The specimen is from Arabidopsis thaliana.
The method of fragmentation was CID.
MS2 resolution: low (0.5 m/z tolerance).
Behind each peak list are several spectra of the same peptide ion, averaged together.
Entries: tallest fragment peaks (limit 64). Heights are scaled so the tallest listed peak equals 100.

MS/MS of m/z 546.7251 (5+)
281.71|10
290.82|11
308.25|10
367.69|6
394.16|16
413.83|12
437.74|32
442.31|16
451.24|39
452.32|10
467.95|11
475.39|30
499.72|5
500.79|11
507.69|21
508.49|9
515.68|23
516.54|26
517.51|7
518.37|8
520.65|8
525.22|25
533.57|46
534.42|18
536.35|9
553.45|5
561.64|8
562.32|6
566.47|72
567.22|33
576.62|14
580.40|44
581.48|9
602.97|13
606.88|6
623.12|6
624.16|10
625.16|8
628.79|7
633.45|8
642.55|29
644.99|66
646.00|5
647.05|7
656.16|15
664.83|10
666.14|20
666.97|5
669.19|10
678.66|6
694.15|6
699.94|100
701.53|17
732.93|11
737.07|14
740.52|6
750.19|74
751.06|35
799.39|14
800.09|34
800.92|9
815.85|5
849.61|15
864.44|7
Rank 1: [+304.2054]-AGTVTANIPQAIEEFK[+304.2054]K[+304.2054], 99%
PTMs: an iTRAQ 8-plex tag on the N-terminus, an iTRAQ 8-plex tag on K16 and an iTRAQ 8-plex tag on K17
Share of listed intensity explained: 32%
Cleavages seen: 10 of 16
Organism: Arabidopsis thaliana
Order not fixed by the main ion series: A1-T3, T5-A6, N7-I8, P9-Q10, E14-F15
Annotation: 451.24 [y1+], 442.31 [y2++], 580.40 [y4++], 644.99 [y5++], 701.53 [y6++], 737.07 [y7++], 849.61 [y9++], 642.55 [y11+++], 699.94 [y13+++], 732.93 [y14+++], 633.45 [b4+], 664.83 [b11++], 452.32 [y1+ iso1]